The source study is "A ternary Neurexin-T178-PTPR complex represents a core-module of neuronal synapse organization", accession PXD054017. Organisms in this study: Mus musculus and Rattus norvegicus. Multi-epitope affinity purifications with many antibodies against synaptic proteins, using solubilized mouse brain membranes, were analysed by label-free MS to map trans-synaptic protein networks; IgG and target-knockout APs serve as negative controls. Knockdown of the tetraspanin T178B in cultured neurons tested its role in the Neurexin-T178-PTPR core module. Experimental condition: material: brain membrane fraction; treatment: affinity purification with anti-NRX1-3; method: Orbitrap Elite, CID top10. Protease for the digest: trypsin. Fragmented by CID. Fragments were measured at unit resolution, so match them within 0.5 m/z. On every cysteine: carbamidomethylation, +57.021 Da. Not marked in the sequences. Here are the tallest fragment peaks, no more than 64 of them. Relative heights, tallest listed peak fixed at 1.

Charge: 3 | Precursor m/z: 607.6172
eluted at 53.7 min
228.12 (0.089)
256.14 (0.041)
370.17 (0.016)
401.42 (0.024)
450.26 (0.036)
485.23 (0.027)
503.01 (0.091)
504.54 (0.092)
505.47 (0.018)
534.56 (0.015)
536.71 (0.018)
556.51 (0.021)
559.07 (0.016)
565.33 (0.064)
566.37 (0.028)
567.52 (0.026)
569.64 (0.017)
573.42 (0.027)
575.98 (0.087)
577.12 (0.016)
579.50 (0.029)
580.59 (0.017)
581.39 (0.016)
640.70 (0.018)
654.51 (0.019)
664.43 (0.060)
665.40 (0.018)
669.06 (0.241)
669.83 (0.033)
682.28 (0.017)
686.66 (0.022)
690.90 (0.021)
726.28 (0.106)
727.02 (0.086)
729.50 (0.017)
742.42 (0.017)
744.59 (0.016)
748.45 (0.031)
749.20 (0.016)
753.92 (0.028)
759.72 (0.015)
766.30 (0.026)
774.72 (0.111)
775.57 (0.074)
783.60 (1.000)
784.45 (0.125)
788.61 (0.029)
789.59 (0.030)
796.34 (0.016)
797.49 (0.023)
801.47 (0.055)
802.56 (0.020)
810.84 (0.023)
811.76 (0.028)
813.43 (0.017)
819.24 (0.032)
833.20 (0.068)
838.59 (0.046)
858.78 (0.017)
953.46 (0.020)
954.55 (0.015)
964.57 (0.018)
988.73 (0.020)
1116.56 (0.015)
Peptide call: K[Formyl]VNDGEWYHVDFQR (favoured); or [Formyl]-KVNDGEWYHVDFQR (outside chance)
Neutral mass: 1819.830 Da
Peak labels (top candidate):
228.12 → a2
256.14 → b2
401.42 → y6²⁺
450.26 → y3
485.23 → b4
565.33 → y4
566.37 → y4+i
575.98 → y8²⁺
579.50 → b9²⁺
664.43 → y5
665.40 → y5+i
669.06 → y10²⁺
726.28 → y11²⁺
774.72 → y12-H2O²⁺ or y12-NH3²⁺
783.60 → y12²⁺
801.47 → y6
802.56 → y6+i
833.20 → y13²⁺